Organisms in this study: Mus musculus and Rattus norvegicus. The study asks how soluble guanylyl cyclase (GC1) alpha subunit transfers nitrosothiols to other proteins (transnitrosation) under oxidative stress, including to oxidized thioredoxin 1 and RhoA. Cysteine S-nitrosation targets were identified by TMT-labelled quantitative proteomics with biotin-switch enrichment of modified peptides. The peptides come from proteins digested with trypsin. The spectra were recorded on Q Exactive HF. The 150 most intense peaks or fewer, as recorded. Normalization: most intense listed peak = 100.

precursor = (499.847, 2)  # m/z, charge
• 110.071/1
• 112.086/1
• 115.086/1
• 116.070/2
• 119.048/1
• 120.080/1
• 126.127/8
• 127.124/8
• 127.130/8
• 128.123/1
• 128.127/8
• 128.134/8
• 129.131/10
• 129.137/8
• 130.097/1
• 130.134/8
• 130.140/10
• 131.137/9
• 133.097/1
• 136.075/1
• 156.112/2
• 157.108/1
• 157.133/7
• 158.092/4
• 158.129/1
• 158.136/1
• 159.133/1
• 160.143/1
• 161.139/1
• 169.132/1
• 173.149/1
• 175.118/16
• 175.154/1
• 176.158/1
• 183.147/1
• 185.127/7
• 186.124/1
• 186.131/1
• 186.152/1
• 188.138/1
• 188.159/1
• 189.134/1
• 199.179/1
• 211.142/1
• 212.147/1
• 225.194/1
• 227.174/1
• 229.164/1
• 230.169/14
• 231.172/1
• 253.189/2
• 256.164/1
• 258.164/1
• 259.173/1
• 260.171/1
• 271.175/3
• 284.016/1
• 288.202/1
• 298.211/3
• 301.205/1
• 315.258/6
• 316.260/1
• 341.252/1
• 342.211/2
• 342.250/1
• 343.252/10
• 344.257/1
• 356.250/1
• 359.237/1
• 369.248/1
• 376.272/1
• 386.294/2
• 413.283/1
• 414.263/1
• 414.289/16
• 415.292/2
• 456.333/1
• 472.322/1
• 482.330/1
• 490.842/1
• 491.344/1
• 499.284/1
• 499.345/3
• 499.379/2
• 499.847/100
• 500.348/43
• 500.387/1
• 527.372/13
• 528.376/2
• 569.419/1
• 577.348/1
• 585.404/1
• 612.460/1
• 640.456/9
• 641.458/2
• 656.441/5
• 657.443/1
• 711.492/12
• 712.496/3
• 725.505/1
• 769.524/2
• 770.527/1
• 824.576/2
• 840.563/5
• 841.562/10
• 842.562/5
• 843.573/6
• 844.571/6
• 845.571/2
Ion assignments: y(1) +R (175.118); y(2) +I (288.202); y(3) +A (359.237); y(4) +L (472.322); y(5) +L (585.404); y(6) +A (656.441); b(1) +[TMT6plex]-L (343.252); b(2) +A (414.289); b(3) +L (527.372); b(4) +L (640.456); b(5) +A (711.492); b(6) +I (824.576); y(1)-H2O (157.108); y(1)-NH3 (158.092); y(2)-NH3 (271.175); y(3)-NH3 (342.211); a(1) (315.258); a(2) (386.294); a(4) (612.460); p-H2O 2+ (490.842); p 2+ (499.847); internal AL-CO (157.133); internal AL (185.127); internal LL-CO (199.179); internal LL (227.174); internal ALL (298.211); internal ALLA (369.248); imm R-NH3 (112.086); cleaved tag (230.169); reporter (126.127); reporter (127.124); reporter (127.130); reporter (128.123); reporter (128.127); reporter (128.134); reporter (129.131); reporter (129.137); reporter (130.134); reporter (130.140); reporter (131.137); internal AL-CO iso1 (158.136); internal AL iso1 (186.131); cleaved tag iso1 (231.172); a(1) iso1 (316.260); b(1) iso1 (344.257); b(2) iso1 (415.292); p-H2O 2+ iso1 (491.344); p 2+ iso1 (500.348); b(3) iso1 (528.376); b(4) iso1 (641.458); y(6) iso1 (657.443); b(5) iso1 (712.496)
Top candidate: [TMT6plex]-LALLAIR (confidence 30%) / [TMT6plex]-LAILALR (confidence 30%) / [TMT6plex]-IALLALR (confidence 30%)
These differ only by I and L, which have the same mass.